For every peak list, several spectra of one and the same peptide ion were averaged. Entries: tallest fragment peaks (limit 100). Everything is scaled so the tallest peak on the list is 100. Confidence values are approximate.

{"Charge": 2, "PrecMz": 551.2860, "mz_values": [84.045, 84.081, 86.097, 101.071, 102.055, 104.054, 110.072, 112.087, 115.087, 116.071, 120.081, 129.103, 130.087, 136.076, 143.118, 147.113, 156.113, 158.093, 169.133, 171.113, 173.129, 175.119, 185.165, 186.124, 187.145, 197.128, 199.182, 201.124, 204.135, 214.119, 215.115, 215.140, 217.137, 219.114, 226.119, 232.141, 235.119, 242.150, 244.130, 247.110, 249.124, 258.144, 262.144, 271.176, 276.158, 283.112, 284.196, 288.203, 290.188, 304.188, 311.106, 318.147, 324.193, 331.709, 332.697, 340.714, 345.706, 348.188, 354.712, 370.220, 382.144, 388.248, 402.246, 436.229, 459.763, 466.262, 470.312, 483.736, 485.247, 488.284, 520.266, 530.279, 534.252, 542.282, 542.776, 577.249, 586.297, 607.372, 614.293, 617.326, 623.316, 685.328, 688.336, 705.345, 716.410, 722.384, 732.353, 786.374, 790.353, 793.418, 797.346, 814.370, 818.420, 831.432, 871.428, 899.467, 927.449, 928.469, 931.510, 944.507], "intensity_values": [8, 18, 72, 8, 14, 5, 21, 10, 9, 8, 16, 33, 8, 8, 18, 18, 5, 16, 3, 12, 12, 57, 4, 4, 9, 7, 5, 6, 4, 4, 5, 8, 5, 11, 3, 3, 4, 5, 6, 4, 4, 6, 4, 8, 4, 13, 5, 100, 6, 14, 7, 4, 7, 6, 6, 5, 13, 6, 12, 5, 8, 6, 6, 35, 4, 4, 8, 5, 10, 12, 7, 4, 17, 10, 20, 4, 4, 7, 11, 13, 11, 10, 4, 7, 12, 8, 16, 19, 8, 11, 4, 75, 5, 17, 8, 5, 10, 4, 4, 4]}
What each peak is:
* 175.119 = y1 +R
* 288.203 = y2 +I
* 488.284 = y4 +AE
* 617.326 = y5 +E
* 732.353 = y6 +D
* 214.119 = b3 +GGV
* 370.220 = b4 +R
* 485.247 = b5 +D
* 614.293 = b6 +E
* 685.328 = b7 +A
* 814.370 = b8 +E
* 927.449 = b9 +I
* 158.093 = y1-17
* 271.176 = y2-17
* 871.428 = y7-17
* 797.346 = b8-17
* 186.124 = a3
* 586.297 = a6
* 786.374 = a8
* 899.467 = a9
* 542.282 = precursor-18^2+
* 542.776 = precursor-17^2+
* 84.045 = Imm-E-18
* 86.097 = Imm-L/I
* 102.055 = Imm-E
* 112.087 = Imm-R-17
Likeliest peptide: GGVRDEAEIR [very strong]
PTMs: none
Calculated mass: 1100.5574 Da
Matched intensity: 46%
Bonds covered: 7 of 9
Species: Escherichia coli

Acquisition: The biological material was derived from Escherichia coli. MS2 fragmentation method: HCD.